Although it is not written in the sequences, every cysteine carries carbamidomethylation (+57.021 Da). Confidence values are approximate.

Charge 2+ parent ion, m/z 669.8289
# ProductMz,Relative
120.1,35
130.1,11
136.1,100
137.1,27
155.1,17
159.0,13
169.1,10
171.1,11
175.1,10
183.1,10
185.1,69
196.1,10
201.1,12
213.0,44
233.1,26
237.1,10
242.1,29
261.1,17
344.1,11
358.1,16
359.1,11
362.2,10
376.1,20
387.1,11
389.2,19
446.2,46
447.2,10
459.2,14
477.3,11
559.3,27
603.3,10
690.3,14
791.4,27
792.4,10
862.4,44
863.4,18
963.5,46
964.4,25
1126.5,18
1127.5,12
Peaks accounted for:
- 120.1: imm. F
- 136.1: imm. Y
- 155.1: y_1
- 185.1: a_2
- 196.1: b_2-NH3
- 213.0: b_2
- 242.1: y_2
- 358.1: b_3-H2O
- 376.1: b_3
- 387.1: y_7-H2O++
- 389.2: y_3
- 446.2: y_4
- 447.2: y_4 iso1
- 459.2: b_4-H2O
- 477.3: b_4
- 559.3: y_5
- 690.3: y_6
- 791.4: y_7
- 792.4: y_7 iso1
- 862.4: y_8
- 863.4: y_8 iso1
- 963.5: y_9
- 964.4: y_9 iso1
- 1126.5: y_10
- 1127.5: y_10 iso1
Best candidate: DPYTATMIGFSK[Label:13C(6)15N(2)] (0.99)
Molecular formula: C54[13C]6H91N11[15N]2O19S; Calculated monoisotopic mass: 1337.6417 Da; Intensity explained: 78%; Protein's organism: Homo sapiens; Residues whose order the peaks leave open: D1-P2

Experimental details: Sample organism: Homo sapiens. Mass spectrometer used: Orbitrap Fusion. Fragments were measured at unit resolution, so match them within 0.5 m/z.